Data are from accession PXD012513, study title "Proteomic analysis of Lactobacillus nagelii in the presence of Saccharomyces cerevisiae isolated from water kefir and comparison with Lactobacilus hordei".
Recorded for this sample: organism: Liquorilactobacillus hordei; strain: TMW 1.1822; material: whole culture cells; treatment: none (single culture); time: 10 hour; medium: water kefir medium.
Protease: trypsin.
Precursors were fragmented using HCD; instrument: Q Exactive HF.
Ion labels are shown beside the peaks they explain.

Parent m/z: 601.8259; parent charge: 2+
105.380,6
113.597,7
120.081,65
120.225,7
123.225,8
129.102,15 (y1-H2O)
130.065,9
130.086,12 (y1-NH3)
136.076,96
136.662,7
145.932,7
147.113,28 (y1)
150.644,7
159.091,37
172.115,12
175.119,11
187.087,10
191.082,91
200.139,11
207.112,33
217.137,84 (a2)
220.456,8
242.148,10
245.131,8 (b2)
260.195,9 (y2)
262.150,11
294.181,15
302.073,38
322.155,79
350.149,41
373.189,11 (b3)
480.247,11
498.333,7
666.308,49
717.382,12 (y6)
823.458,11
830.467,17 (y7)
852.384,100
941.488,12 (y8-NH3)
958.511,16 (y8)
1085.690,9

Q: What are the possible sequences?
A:
1) MIQINIDDIK, 0.99

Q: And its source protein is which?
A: DUF917 domain-containing protein (BSQ49_05980, A0A3S6QP33, Liquorilactobacillus hordei), residues 1 to 10.